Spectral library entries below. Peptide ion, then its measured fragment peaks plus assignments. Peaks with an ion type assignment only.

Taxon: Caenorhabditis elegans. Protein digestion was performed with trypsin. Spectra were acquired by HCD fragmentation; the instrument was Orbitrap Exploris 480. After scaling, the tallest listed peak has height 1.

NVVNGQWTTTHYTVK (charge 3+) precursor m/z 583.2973
129.102 (0.36) <y1-H2O>
130.085 (0.11) <y1-NH3>
136.074 (0.12) <imm. Y>
147.112 (0.21) <y1>
159.091 (0.11) <imm. W>
186.122 (1.00) <a2>
214.118 (0.39) <b2>
300.131 (0.13) <NGQ internal>
347.226 (0.07) <y3>
577.299 (0.06) <precursor-H2O+++>
647.351 (0.07) <y5>
661.331 (0.22) <y11++>
709.840 (0.10) <y12-NH3++>
718.350 (0.11) <y12++>
748.399 (0.07) <y6>
767.877 (0.09) <y13++>
849.440 (0.14) <y7>
950.491 (0.29) <y8>
1136.570 (0.24) <y9>
Confidence: 99%

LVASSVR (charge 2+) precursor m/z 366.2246
143.117 (0.02) <VA-CO internal>
158.091 (0.02) <y1-NH3>
159.077 (0.01) <AS internal>
171.112 (0.02) <VA internal>
175.118 (0.09) <y1>
185.164 (0.62) <a2>
213.158 (0.14) <b2>
257.159 (0.01) <y2-NH3>
274.187 (0.01) <y2>
284.196 (0.01) <b3>
344.191 (0.02) <y3-NH3>
361.217 (0.02) <y3>
448.249 (0.12) <y4>
501.278 (0.04) <y5-H2O>
519.285 (1.00) <y5>
618.353 (0.17) <y6>
Confidence: 99%

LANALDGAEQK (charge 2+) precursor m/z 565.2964
129.102 (0.27) <y1-H2O>
147.112 (0.21) <y1>
157.133 (0.88) <a2>
158.091 (0.31) <AN-CO internal>
185.127 (0.81) <b2>
186.086 (0.38) <AN internal>
257.124 (0.17) <ANA internal>
257.159 (0.10) <y2-H2O>
258.144 (0.18) <y2-NH3>
275.170 (0.23) <y2>
299.171 (0.59) <b3>
342.213 (0.13) <a4>
353.181 (0.08) <b4-NH3>
370.205 (0.23) <b4>
373.136 (0.07) <DGAE internal>
386.201 (0.08) <y3-H2O>
404.211 (0.08) <y3>
475.248 (0.11) <y4>
532.273 (0.58) <y5>
556.775 (0.11) <precursor-NH3++>
647.296 (1.00) <y6>
760.378 (1.00) <y7>
831.417 (0.51) <y8>
928.434 (0.19) <y9-NH3>
945.458 (0.78) <y9>
999.462 (0.20) <y10-NH3>
1016.488 (0.39) <y10>
Confidence: 99%

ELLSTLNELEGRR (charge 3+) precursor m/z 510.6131
173.127 (0.06) <LS-CO internal>
175.118 (0.08) <y1>
183.111 (0.03) <LS-H2O internal>
189.086 (0.04) <ST internal>
201.122 (0.05) <LS internal>
215.138 (0.46) <a2>
225.122 (0.07) <b2-H2O>
243.133 (0.07) <b2>
244.092 (0.03) <NE internal>
338.208 (0.04) <b3-H2O>
425.235 (0.04) <b4-H2O>
437.229 (0.10) <y7++>
493.767 (0.18) <y8++>
544.294 (0.33) <b5>
578.804 (0.06) <y10-H2O++>
587.809 (1.00) <y10++>
635.347 (0.05) <y11-H2O++>
644.351 (0.70) <y11++>
856.420 (0.05) <y7-NH3>
Confidence: 99%